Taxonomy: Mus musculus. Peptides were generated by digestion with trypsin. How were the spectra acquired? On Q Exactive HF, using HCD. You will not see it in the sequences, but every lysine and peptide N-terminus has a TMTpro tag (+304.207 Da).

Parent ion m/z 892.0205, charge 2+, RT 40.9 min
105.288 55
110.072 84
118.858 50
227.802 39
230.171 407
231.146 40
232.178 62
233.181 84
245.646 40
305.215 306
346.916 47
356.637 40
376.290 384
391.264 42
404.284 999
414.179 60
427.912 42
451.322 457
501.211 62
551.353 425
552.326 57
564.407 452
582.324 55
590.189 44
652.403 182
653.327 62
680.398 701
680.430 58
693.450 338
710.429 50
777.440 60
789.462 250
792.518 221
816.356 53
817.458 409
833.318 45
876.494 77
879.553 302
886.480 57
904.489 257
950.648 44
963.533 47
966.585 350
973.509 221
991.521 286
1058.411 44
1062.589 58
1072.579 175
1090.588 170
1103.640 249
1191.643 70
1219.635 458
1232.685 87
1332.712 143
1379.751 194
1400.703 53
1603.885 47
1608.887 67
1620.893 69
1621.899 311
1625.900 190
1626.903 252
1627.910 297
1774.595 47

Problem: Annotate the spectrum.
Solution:
451.32	y1
564.41	y2
693.45	y3
792.52	y4
879.55	y5
966.59	y6
1103.64	y7
552.33	y7++
1232.69	y8
1379.75	y9
404.28	b1
551.35	b2
680.40	b3
817.46	b4
904.49	b5
991.52	b6
1090.59	b7
1219.64	b8
1332.71	b9
886.48	b5-H2O
973.51	b6-H2O
1072.58	b7-H2O
376.29	a1
652.40	a3
789.46	a4
876.49	a5
963.53	a6
1062.59	a7
1191.64	a8
414.18	int FEH
501.21	int FEHS
110.07	imm. H
305.22	tag ion

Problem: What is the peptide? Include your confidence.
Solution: VFEHSSVELK (confidence 0.99)

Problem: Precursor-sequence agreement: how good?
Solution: Compared with the calculated m/z (892.0159), the error amounts to +5.1 ppm.

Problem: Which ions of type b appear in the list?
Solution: b1, b2, b3, b4, b5, b6, b7, b8 and b9.

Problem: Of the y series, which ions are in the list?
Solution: y1, y2, y3, y4, y5, y6, y7, y8 and y9.